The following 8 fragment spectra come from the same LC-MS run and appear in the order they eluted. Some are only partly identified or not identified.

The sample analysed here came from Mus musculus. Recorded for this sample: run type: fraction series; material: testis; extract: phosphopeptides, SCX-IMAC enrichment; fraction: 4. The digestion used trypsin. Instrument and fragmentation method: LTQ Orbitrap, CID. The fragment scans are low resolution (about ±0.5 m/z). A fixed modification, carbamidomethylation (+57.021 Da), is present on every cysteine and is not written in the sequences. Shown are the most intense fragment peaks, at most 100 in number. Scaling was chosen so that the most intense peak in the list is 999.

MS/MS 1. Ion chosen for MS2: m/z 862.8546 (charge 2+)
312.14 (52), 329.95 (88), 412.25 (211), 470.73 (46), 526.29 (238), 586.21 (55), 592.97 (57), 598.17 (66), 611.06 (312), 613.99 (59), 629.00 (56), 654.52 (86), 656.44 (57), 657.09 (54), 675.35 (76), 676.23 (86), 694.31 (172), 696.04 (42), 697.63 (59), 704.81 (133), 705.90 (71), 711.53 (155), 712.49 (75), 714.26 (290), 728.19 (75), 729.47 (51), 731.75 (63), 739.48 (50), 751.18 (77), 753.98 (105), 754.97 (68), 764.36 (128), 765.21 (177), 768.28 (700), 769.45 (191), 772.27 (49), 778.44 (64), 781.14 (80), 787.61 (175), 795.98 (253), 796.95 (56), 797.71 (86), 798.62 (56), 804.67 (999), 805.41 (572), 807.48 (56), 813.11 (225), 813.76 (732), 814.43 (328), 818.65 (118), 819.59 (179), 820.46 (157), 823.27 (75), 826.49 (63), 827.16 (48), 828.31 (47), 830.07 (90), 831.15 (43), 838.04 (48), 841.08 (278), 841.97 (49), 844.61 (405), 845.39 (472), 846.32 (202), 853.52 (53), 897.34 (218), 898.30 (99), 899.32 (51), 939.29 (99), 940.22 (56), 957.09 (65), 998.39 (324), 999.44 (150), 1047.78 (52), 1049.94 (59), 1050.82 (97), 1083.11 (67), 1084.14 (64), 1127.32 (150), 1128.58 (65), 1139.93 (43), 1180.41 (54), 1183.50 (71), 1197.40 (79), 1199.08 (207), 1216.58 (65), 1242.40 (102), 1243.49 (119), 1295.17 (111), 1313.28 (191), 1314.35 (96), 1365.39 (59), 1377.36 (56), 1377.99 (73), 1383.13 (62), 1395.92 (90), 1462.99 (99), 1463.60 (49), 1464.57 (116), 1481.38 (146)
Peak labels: 412.25 [y4+]; 526.29 [y5+]; 711.53 [y7+]; 768.28 [y8+]; 897.34 [y9+]; 998.39 [y10+]; 1127.32 [y11+]; 1242.40 [y12+]; 598.17 [b5+]; 957.09 [b8+]; 1313.28 [b12+]; 1481.38 [b14+]; 694.31 [y7-NH3+]; 629.00 [b6-H3PO4+]; 939.29 [b8-H2O+]; 813.76 [precursor-H3PO4++]; 712.49 [y7+ iso1]; 769.45 [y8+ iso1]; 898.30 [y9+ iso1]; 940.22 [b8-H2O+ iso1]; 999.44 [y10+ iso1]; 1314.35 [b12+ iso1]
Proposed sequence: LSS(ph)DDETEGGQNPAPK
Match confidence: tentative
Competing matches: LS(ph)SDDETEGGQNPAPK, tentative
Localization is not certain.
Taxon: Mus musculus

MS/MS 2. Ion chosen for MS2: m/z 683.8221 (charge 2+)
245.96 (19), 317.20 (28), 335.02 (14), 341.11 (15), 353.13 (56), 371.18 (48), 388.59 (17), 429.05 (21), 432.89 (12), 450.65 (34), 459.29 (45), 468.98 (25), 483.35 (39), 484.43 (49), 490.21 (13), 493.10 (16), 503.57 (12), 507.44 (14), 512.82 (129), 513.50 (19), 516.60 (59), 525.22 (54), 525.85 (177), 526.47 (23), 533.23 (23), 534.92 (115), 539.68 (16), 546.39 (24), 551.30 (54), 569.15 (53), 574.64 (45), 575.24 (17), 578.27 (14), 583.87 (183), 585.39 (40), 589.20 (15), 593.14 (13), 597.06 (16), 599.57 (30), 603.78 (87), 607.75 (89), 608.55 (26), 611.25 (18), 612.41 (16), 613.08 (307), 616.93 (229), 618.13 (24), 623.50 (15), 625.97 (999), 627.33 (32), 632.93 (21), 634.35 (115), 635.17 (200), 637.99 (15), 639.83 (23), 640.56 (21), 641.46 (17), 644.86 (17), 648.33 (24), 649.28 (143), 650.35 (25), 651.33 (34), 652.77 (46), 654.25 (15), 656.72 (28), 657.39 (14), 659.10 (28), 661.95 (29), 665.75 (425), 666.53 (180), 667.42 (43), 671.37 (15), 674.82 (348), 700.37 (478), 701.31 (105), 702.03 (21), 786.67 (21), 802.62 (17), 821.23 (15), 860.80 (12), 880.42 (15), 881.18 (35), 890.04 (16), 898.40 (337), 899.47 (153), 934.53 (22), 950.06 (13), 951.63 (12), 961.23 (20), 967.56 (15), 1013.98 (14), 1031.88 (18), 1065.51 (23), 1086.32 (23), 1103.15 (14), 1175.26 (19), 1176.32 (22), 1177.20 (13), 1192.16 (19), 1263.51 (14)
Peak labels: 317.20 [y3+]; 459.29 [y5+]; 546.39 [y6+]; 700.37 [y8+]; 898.40 [y10+]; 1065.51 [y11+]; 533.23 [y11++]; 583.87 [y12++]; 627.33 [y13++]; 468.98 [b4+]; 585.39 [y7-H2O+]; 967.56 [y11-H3PO4+]; 484.43 [y11-H3PO4++]; 534.92 [y12-H3PO4++]; 569.15 [b6-H3PO4+]; 649.28 [b6-H2O+]; 635.17 [precursor-H3PO4++]; 674.82 [precursor-H2O++]; 650.35 [b6-H2O+ iso1]; 701.31 [y8+ iso1]; 899.47 [y10+ iso1]
Proposed sequence: LSTS(ph)PTPGSAAAAR
Match confidence: firm
Competing matches: none in contention
Share of listed intensity explained: 36%
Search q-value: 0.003
Taxon: Mus musculus

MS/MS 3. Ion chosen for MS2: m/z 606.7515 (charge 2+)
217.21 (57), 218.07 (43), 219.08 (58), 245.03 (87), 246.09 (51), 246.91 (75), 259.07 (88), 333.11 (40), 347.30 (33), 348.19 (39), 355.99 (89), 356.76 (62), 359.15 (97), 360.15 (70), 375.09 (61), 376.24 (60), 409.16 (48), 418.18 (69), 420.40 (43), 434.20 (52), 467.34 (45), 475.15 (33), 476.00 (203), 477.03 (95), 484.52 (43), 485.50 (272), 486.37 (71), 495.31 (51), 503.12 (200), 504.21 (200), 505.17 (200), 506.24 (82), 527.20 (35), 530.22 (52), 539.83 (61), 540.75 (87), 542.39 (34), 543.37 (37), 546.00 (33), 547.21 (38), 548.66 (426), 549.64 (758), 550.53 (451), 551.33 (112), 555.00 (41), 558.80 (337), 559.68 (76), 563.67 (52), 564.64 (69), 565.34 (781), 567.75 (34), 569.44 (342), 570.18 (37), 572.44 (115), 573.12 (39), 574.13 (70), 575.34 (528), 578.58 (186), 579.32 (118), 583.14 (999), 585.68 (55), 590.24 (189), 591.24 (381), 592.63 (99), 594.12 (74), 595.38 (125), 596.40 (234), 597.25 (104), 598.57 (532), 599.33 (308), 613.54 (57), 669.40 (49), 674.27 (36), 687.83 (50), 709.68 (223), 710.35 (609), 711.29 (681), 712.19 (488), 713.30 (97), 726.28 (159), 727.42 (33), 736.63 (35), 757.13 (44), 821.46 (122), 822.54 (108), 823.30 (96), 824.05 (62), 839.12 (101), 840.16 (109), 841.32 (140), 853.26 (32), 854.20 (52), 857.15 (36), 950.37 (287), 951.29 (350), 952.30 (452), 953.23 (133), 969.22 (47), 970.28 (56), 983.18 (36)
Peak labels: 359.15 [y3+]; 710.35 [y6+]; 839.12 [y7+]; 245.03 [b2+]; 503.12 [b4+]; 854.20 [b7+]; 951.29 [b8+]; 950.37 [y8-H2O+]; 669.40 [b6-H2O+]; 853.26 [b8-H3PO4+]; 217.21 [a2+]; 475.15 [a4+]; 355.99 [b3-H2O+ or y6++]; 598.57 [precursor-NH3++]
Proposed sequence: LMEEPSS(ph)PSR
Match confidence: fair
Competing matches: LMEEPS(ph)SPSR, speculative
Localization is not certain.
Taxon: Mus musculus

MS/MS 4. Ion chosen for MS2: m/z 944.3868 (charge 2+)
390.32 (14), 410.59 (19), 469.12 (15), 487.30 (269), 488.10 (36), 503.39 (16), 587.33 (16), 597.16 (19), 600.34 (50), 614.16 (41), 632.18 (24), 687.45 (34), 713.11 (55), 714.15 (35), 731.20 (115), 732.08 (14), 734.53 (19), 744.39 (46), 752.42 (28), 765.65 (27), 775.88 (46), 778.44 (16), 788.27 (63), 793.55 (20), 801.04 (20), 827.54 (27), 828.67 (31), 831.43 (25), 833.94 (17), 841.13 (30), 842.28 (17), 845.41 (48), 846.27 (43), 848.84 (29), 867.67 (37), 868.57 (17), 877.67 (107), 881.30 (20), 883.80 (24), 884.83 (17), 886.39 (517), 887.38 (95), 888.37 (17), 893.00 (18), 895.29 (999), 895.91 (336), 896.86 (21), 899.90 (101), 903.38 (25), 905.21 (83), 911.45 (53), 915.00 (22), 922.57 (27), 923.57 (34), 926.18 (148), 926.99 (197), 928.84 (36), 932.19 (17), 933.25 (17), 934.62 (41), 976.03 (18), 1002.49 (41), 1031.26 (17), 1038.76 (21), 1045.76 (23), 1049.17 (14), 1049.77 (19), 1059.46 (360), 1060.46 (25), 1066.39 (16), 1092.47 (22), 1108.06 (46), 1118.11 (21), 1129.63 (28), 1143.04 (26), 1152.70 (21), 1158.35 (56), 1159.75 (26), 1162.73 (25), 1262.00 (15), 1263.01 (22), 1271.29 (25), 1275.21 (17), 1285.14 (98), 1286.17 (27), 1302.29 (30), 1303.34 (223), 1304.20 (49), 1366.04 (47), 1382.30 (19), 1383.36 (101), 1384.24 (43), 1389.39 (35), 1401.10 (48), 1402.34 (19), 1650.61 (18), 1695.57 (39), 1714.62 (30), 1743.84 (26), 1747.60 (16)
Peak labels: 487.30 [y4+]; 600.34 [y5+]; 687.45 [y6+]; 744.39 [y7+]; 831.43 [y8+]; 1002.49 [y11+]; 1059.46 [y12+]; 886.39 [b10+]; 632.18 [b8-H3PO4+]; 731.20 [b9-H3PO4+]; 788.27 [b10-H3PO4+]; 845.41 [b11-H3PO4+]; 926.18 [b11-NH3+]; 1303.34 [b17-H3PO4+]; 1383.36 [b17-H2O+]; 1695.57 [b20-H2O+]; 895.29 [precursor-H3PO4++]; 732.08 [b9-H3PO4+ iso1]; 887.38 [b10+ iso1]; 1060.46 [y12+ iso1]; 1304.20 [b17-H3PO4+ iso1]; 1384.24 [b17-H2O+ iso1]
Proposed sequence: GGGSCSGS(ph)VGGGGSGSLPSQR
Match confidence: tentative
Competing matches: GGGS(ph)CSGSVGGGGSGSLPSQR, speculative; GGGSCS(ph)GSVGGGGSGSLPSQR, speculative
Localization is not certain.
Taxon: Mus musculus

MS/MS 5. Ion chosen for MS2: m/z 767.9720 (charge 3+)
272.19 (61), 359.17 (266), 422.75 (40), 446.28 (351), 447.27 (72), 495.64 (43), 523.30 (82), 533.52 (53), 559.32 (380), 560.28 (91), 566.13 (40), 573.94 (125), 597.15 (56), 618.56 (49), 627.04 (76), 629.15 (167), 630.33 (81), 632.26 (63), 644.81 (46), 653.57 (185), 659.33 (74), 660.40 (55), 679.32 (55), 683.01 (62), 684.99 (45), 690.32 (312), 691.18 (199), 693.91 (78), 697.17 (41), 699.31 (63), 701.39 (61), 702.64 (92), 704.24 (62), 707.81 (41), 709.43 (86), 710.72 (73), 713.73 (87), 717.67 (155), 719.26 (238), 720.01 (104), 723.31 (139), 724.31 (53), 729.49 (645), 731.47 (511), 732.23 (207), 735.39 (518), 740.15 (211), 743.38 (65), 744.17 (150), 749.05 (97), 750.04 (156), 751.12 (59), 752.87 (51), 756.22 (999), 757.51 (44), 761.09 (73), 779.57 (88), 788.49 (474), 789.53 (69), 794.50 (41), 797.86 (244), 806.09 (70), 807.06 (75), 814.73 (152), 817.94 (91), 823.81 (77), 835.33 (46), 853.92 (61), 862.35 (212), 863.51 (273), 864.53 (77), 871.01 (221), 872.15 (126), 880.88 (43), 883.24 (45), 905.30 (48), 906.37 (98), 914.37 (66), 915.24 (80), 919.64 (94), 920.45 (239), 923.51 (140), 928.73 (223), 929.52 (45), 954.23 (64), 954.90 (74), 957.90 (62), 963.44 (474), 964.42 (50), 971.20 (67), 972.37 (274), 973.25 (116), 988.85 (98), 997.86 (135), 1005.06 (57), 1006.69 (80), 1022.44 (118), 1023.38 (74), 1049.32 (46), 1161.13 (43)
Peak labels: 272.19 [y2+]; 359.17 [y3+]; 446.28 [y4+]; 559.32 [y5+]; 690.32 [y6+]; 862.35 [y8+]; 1022.44 [y9+]; 740.15 [y15++]; 788.49 [y16++]; 988.85 [y19++]; 1049.32 [b10+]; 597.15 [b12++]; 928.73 [b18++]; 972.37 [b19++]; 743.38 [y7-H2O+]; 629.15 [b6-H3PO4+]; 797.86 [b16-H2O++]; 923.51 [b19-H3PO4++]; 963.44 [b19-H2O++]; 735.39 [precursor-H3PO4+++]; 447.27 [y4+ iso1]; 560.28 [y5+ iso1]; 630.33 [b6-H3PO4+ iso1]
Proposed sequence: ASS(ph)PHS(ph)PPGAGSSCTAMISSPR
Match confidence: fair
Competing matches: AS(ph)S(ph)PHSPPGAGSSCTAMISSPR, speculative; AS(ph)SPHS(ph)PPGAGSSCTAMISSPR, speculative
Localization is not certain.
Taxon: Mus musculus

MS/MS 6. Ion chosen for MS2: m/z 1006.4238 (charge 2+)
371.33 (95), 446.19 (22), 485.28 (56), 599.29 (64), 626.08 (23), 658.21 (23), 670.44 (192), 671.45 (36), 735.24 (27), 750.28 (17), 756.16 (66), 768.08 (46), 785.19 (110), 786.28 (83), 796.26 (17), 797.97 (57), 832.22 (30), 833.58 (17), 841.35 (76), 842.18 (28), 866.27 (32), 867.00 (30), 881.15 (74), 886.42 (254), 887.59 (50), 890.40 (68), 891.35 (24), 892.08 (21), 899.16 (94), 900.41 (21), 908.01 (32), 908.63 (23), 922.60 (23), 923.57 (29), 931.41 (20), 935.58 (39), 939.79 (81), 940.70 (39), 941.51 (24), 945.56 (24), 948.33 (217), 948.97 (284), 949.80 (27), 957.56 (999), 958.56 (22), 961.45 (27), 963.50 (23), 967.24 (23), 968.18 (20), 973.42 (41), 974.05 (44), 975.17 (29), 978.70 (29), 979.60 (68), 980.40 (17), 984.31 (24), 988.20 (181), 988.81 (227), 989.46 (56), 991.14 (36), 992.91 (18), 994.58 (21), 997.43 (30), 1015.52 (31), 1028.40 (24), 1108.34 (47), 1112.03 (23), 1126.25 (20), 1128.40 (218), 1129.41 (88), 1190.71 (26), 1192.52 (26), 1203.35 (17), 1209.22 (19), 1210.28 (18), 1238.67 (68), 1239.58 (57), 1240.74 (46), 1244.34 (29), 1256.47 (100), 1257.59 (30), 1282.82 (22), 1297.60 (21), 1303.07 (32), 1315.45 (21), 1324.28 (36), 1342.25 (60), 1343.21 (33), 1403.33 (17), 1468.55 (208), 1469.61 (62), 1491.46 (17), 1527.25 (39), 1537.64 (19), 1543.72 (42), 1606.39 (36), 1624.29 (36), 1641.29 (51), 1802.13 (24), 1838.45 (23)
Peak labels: 371.33 [y3+]; 485.28 [y4+]; 599.29 [y5+]; 670.44 [y6+]; 785.19 [y7+]; 886.42 [y8+]; 1015.52 [y9+]; 1128.40 [y10+]; 1256.47 [y11+]; 1468.55 [y13+]; 756.16 [b7+]; 1126.25 [b10+]; 1342.25 [b12+]; 1537.64 [y14-H3PO4+]; 446.19 [b5-H3PO4+]; 658.21 [b7-H3PO4+]; 866.27 [b8-H2O+]; 899.16 [b9-H3PO4+]; 1028.40 [b10-H3PO4+]; 1108.34 [b10-H2O+]; 1244.34 [b12-H3PO4+]; 1324.28 [b12-H2O+]; 1315.45 [b13-H3PO4+]; 1543.72 [b15-H3PO4+]; 957.56 [precursor-H3PO4++]; 671.45 [y6+ iso1]; 887.59 [y8+ iso1]; 1257.59 [y11+ iso1]; 1343.21 [b12+ iso1]; 1469.61 [y13+ iso1]
Proposed sequence: MTSGS(ph)PDQLETDANNPVR
Match confidence: good
Competing matches: MTS(ph)GSPDQLETDANNPVR, speculative
Localization is not certain.
Share of listed intensity explained: 49%
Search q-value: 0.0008
Taxon: Mus musculus

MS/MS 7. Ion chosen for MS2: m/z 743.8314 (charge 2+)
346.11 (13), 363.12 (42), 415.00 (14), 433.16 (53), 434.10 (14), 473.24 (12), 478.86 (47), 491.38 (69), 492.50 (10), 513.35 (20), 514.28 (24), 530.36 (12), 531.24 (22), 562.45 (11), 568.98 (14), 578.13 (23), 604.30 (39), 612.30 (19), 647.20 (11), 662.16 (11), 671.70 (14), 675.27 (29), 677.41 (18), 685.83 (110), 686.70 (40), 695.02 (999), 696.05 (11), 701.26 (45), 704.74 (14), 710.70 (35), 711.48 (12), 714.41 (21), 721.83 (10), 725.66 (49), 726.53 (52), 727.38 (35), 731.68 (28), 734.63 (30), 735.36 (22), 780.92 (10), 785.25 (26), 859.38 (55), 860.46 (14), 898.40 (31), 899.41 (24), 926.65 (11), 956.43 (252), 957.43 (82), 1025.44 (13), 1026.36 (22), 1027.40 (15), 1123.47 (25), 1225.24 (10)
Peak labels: 363.12 [y3+]; 491.38 [y4+]; 604.30 [y5+]; 675.27 [y6+]; 859.38 [y8+]; 956.43 [y9+]; 478.86 [y9++]; 1123.47 [y10+]; 531.24 [b4+]; 1025.44 [y10-H3PO4+]; 513.35 [y10-H3PO4++]; 433.16 [b4-H3PO4+]; 714.41 [b7-H3PO4+]; 785.25 [b8-H3PO4+]; 898.40 [b9-H3PO4+]; 1026.36 [b10-H3PO4+]; 695.02 [precursor-H3PO4++]; 434.10 [b4-H3PO4+ iso1]; 492.50 [y4+ iso1]; 860.46 [y8+ iso1]; 957.43 [y9+ iso1]; 1027.40 [b10-H3PO4+ iso1]
Proposed sequence: FSES(ph)PPSALQTSR
Match confidence: firm
Competing matches: none in contention
Share of listed intensity explained: 72%
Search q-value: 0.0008
Taxon: Mus musculus

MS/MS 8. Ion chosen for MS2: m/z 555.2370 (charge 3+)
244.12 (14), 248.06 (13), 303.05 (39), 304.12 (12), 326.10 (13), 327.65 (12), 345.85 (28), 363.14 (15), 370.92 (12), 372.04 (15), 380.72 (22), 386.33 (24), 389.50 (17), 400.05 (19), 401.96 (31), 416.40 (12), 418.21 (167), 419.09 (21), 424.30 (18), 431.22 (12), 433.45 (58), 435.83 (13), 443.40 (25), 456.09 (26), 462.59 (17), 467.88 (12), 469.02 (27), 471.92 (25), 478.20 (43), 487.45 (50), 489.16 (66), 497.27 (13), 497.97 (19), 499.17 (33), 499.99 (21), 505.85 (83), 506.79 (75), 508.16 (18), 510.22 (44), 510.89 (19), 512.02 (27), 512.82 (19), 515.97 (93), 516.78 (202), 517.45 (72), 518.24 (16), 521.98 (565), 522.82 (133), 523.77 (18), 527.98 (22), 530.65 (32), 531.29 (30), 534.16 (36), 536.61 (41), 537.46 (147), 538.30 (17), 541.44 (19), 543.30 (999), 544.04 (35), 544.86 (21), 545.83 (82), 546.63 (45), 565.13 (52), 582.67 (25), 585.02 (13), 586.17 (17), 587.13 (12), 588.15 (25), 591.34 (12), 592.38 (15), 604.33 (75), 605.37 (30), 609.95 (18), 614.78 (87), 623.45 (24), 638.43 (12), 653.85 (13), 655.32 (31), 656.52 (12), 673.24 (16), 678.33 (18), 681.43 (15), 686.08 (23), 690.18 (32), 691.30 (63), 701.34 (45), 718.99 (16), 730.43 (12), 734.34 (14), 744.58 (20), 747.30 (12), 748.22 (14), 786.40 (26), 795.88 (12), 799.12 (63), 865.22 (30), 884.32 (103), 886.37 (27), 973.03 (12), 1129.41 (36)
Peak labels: 418.21 [y3+]; 517.45 [y4+]; 604.33 [y5+]; 691.30 [y6+]; 686.08 [b7+]; 886.37 [b9+]; 489.16 [b6-H3PO4+]; 588.15 [b7-H3PO4+]; 701.34 [b8-H3PO4+]; 1129.41 [b12-H2O+]; 614.78 [b13-H2O++]; 419.09 [y3+ iso1]; 605.37 [y5+ iso1]
Proposed sequence: S(ph)GSGMSVISSSSVDQR
Match confidence: tentative
Competing matches: SGS(ph)GMSVISSSSVDQR, tentative; SGSGMS(ph)VISSSSVDQR, speculative
Localization is not certain.
Taxon: Mus musculus